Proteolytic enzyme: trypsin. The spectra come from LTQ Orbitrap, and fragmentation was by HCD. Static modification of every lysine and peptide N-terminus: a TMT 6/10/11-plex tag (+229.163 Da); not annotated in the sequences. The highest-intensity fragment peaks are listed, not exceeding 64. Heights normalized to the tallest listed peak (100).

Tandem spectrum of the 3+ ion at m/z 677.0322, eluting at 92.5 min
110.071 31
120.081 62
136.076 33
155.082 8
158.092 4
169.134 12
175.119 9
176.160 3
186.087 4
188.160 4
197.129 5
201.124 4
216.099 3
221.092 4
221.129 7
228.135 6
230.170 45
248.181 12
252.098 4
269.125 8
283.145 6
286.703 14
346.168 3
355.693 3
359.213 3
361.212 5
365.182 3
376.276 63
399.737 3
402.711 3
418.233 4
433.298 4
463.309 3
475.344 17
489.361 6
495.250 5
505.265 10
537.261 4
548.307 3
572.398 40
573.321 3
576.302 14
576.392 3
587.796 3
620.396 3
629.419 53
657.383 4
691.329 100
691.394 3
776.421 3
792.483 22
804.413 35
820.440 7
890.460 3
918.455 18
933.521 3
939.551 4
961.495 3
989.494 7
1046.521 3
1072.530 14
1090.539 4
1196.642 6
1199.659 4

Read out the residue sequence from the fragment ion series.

The precursor at m/z 677.0322 with charge 3+ has a neutral mass of 2028.075 Da.

Beginning at water plus a proton (19.018), read the y ions from the C-terminus:
y1 376.276: +357.258 = K(+229.16)
y2 475.344: +99.068 = V
y3 572.398: +97.054 = P
y4 629.419: +57.021 = G
y5 792.483: +163.064 = Y
y6 939.551: +147.068 = F
Last y ion to whole peptide (MH+): 1089.53 = an unresolved gap

b ladder, starting at 1.007 for a proton, read from the N-terminus:
b1 361.212: +360.205 = M with the terminal +229.16
b2 418.233: +57.021 = G
b3 505.265: +87.032 = S
b4 576.302: +71.037 = A
b5 691.329: +115.027 = D
b6 804.413: +113.084 = L/I
b7 918.455: +114.042 = N
b8 989.494: +71.039 = A
b9 1090.539: +101.045 = T

The peptide matched here is MGSADLNATFYGPVK; its mass is calculated as 2028.076 Da. Caveat: nothing in these steps tells L from I.

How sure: 0.99
What each peak is: b(5) at 691.33, y(1) at 376.28, Imm-F at 120.08, y(4) at 629.42, whole tag at 230.17, y(3) at 572.40, b(6) at 804.41, Imm-Y at 136.08, y(5) at 792.48, b(7) at 918.46, y(2) at 475.34, y(3)++ at 286.70, b(9)-H2O at 1072.53, b(4) at 576.30, internal PV-CO at 169.13, b(3) at 505.27, internal GP at 155.08, b(8) at 989.49, internal LN at 228.14, b(1) at 361.21, internal PV at 197.13, internal NA at 186.09, internal NA-CO at 158.09, y(6) at 939.55, b(9) at 1090.54, internal YG at 221.09, b(2) at 418.23, a(4) at 548.31, a(8) at 961.50, a(6) at 776.42, internal GSA at 216.10, a(7) at 890.46